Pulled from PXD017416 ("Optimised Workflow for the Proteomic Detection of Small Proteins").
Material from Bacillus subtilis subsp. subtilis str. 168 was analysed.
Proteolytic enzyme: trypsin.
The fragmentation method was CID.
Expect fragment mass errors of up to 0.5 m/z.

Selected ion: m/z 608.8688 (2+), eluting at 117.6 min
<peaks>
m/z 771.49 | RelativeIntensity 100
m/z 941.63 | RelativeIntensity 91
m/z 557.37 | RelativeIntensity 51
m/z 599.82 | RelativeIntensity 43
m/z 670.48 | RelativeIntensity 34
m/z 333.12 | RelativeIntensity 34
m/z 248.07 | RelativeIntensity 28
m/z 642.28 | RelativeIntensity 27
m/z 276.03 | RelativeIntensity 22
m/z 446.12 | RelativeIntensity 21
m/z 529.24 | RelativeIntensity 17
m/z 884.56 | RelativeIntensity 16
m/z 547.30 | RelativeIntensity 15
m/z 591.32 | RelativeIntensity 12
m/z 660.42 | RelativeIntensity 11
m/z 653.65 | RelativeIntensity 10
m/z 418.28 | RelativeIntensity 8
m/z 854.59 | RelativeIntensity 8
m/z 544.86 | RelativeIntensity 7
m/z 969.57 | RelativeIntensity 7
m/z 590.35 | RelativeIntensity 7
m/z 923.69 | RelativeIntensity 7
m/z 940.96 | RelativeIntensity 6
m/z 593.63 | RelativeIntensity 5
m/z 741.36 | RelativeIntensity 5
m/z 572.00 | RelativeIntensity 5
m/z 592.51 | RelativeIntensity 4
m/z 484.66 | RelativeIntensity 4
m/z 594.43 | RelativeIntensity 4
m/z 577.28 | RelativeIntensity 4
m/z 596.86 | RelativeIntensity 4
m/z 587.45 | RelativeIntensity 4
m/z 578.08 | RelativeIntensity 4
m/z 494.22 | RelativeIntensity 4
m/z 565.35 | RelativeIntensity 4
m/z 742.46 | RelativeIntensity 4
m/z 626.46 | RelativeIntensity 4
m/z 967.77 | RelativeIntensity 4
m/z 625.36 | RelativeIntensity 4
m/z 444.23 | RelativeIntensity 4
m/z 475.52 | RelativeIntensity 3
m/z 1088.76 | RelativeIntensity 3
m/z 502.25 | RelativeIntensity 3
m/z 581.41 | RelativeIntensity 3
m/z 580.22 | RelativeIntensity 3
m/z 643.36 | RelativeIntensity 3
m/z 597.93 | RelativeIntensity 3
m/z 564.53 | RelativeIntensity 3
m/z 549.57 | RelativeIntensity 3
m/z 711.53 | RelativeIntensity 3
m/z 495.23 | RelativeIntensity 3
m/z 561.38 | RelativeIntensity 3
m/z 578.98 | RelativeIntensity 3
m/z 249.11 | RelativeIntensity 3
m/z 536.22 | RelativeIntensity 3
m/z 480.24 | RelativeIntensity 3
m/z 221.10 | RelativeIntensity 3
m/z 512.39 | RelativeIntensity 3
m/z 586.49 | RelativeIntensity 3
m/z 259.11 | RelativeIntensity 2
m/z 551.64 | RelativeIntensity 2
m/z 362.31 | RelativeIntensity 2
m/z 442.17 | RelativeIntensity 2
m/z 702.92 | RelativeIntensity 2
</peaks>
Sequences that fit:
1. [Carbamidomethyl]-AFGLTIPLVTK | 0.80
Neutral mass: 1215.723 Da
Identified fragments:
<peaks>
m/z 771.49 | RelativeIntensity 100 | annotation y7
m/z 941.63 | RelativeIntensity 91 | annotation y9
m/z 557.37 | RelativeIntensity 51 | annotation y5
m/z 599.82 | RelativeIntensity 43 | annotation p-H2O(2+)
m/z 670.48 | RelativeIntensity 34 | annotation y6
m/z 333.12 | RelativeIntensity 34 | annotation b3
m/z 248.07 | RelativeIntensity 28 | annotation y2 or a2
m/z 642.28 | RelativeIntensity 27 | annotation b6-H2O
m/z 276.03 | RelativeIntensity 22 | annotation b2
m/z 446.12 | RelativeIntensity 21 | annotation b4
m/z 529.24 | RelativeIntensity 17 | annotation b5-H2O
m/z 884.56 | RelativeIntensity 16 | annotation y8
m/z 547.30 | RelativeIntensity 15 | annotation b5
m/z 591.32 | RelativeIntensity 12 | annotation ?
m/z 660.42 | RelativeIntensity 11 | annotation b6
m/z 653.65 | RelativeIntensity 10 | annotation ?
m/z 418.28 | RelativeIntensity 8 | annotation a4
m/z 854.59 | RelativeIntensity 8 | annotation ?
m/z 544.86 | RelativeIntensity 7 | annotation y10(2+)
m/z 969.57 | RelativeIntensity 7 | annotation b9
m/z 590.35 | RelativeIntensity 7 | annotation ?
m/z 923.69 | RelativeIntensity 7 | annotation ?
m/z 940.96 | RelativeIntensity 6 | annotation ?
m/z 593.63 | RelativeIntensity 5 | annotation ?
m/z 741.36 | RelativeIntensity 5 | annotation ?
m/z 572.00 | RelativeIntensity 5 | annotation ?
m/z 592.51 | RelativeIntensity 4 | annotation ?
m/z 484.66 | RelativeIntensity 4 | annotation ?
m/z 594.43 | RelativeIntensity 4 | annotation ?
m/z 577.28 | RelativeIntensity 4 | annotation ?
m/z 596.86 | RelativeIntensity 4 | annotation ?
m/z 587.45 | RelativeIntensity 4 | annotation ?
m/z 578.08 | RelativeIntensity 4 | annotation ?
m/z 494.22 | RelativeIntensity 4 | annotation ?
m/z 565.35 | RelativeIntensity 4 | annotation ?
m/z 742.46 | RelativeIntensity 4 | annotation ?
m/z 626.46 | RelativeIntensity 4 | annotation ?
m/z 967.77 | RelativeIntensity 4 | annotation ?
m/z 625.36 | RelativeIntensity 4 | annotation ?
m/z 444.23 | RelativeIntensity 4 | annotation ?
m/z 475.52 | RelativeIntensity 3 | annotation ?
m/z 1088.76 | RelativeIntensity 3 | annotation y10
m/z 502.25 | RelativeIntensity 3 | annotation ?
m/z 581.41 | RelativeIntensity 3 | annotation ?
m/z 580.22 | RelativeIntensity 3 | annotation ?
m/z 643.36 | RelativeIntensity 3 | annotation b6-H2O isotope
m/z 597.93 | RelativeIntensity 3 | annotation ?
m/z 564.53 | RelativeIntensity 3 | annotation ?
m/z 549.57 | RelativeIntensity 3 | annotation ?
m/z 711.53 | RelativeIntensity 3 | annotation ?
m/z 495.23 | RelativeIntensity 3 | annotation ?
m/z 561.38 | RelativeIntensity 3 | annotation ?
m/z 578.98 | RelativeIntensity 3 | annotation ?
m/z 249.11 | RelativeIntensity 3 | annotation ?
m/z 536.22 | RelativeIntensity 3 | annotation ?
m/z 480.24 | RelativeIntensity 3 | annotation ?
m/z 221.10 | RelativeIntensity 3 | annotation ?
m/z 512.39 | RelativeIntensity 3 | annotation ?
m/z 586.49 | RelativeIntensity 3 | annotation ?
m/z 259.11 | RelativeIntensity 2 | annotation ?
m/z 551.64 | RelativeIntensity 2 | annotation ?
m/z 362.31 | RelativeIntensity 2 | annotation ?
m/z 442.17 | RelativeIntensity 2 | annotation ?
m/z 702.92 | RelativeIntensity 2 | annotation ?
</peaks>